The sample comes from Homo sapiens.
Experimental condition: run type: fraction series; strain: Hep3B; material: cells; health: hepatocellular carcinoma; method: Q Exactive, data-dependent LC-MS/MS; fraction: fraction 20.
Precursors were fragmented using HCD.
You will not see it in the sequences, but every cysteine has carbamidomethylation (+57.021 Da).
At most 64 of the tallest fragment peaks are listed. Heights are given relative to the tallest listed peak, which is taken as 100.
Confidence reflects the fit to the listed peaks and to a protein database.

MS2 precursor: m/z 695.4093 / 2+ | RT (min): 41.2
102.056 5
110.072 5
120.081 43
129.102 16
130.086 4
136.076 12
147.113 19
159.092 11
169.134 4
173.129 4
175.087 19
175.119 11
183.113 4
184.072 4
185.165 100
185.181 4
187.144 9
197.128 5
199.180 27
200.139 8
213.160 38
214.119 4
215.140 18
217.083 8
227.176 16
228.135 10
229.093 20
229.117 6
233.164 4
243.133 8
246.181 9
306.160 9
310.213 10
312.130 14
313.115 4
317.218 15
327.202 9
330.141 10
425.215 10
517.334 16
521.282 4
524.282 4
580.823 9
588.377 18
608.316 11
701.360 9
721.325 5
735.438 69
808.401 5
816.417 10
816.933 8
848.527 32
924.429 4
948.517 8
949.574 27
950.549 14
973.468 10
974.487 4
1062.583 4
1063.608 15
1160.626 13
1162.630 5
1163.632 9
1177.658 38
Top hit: LVNNTIFASLAVK (0.99)
PTMs: none
Molecular formula: C64H108N16O18
Monoisotopic mass: 1388.8028 Da
Explained intensity: 65%
Cleavages seen: 10 of 12
Source protein: Endoribonuclease Dicer (DICER1, Q9UPY3)
Measured neutral mass: 1388.804 Da
Order taken from the database: L1-V2, S9-L10
Peaks accounted for:
- imm F, 120.08
- y1-H2O, 129.10
- y1-NH3, 130.09
- y1, 147.11
- a2, 185.17
- int TI-CO, 187.14
- int TI-H2O, 197.13
- b2, 213.16
- int VN, 214.12
- int TI, 215.14
- int NN, 229.09
- y2, 246.18
- int NNT-H2O, 312.13
- y3, 317.22
- b3, 327.20
- int NNT, 330.14
- y5, 517.33
- b5-H2O, 524.28
- y11-NH3++, 580.82
- y6, 588.38
- y7, 735.44
- y8, 848.53
- y9, 949.57
- y10, 1063.61
- y11-NH3, 1160.63
- y11, 1177.66